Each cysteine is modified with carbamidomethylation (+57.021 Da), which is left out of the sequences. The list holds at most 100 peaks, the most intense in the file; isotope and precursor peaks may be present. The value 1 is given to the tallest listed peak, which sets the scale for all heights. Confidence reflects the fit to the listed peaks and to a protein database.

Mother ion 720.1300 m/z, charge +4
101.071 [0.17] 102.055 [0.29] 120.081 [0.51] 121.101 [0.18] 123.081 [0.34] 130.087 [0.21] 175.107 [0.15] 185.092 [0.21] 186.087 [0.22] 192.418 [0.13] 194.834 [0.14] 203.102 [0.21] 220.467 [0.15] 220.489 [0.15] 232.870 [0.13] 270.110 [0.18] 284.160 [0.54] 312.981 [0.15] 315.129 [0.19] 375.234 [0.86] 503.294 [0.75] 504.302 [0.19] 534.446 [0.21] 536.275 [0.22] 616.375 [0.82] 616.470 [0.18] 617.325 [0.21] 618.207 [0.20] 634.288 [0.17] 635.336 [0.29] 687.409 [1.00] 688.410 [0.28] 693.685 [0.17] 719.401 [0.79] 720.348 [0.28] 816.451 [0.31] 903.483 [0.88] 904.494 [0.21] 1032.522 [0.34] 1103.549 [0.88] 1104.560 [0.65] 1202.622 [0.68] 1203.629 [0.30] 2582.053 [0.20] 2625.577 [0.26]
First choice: TTVAYVINEASQGQLVVAESEALQSLR as its M+1 isotope
Certainty: low
Competing matches: TTVAYVIN[+0.9840]EASQGQLVVAESEALQSLR, very low; TTVAYVINEASQ[+0.9840]GQLVVAESEALQSLR, very low; TTVAYVINEASQGQ[+0.9840]LVVAESEALQSLR, very low
Protein match: Mitogen-activated protein kinase kinase kinase 5 (MAP3K5, Q99683)
Residues: 91-117
Neutral mass: 2876.491 Da (M+1 peak)
Fragment ions (top candidate):
ion	m/z
y6	687.409
y8	903.483
y10	1103.549
y3	375.234
y5	616.375
y4	503.294
y11	1202.622
y10 isotope	1104.560
b3-H2O	284.160
y9	1032.522
y7	816.451
y11 isotope	1203.629
b6	635.336
E immonium	102.055
y6 isotope	688.410
b5	536.275
int(QG)	186.087
b2	203.102
y8 isotope	904.494
b6-H2O	617.325
b2-H2O	185.092
int(NEA)	315.129
Q immonium	101.071
a2	175.107

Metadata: organism=Homo sapiens. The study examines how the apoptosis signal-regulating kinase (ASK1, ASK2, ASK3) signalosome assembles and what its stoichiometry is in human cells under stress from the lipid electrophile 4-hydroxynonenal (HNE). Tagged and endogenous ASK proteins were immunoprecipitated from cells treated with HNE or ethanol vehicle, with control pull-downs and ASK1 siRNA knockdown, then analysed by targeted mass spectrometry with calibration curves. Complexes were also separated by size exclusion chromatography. Sample conditions: tag: HA. Peptides were produced with trypsin as the protease. Fragmentation | HCD.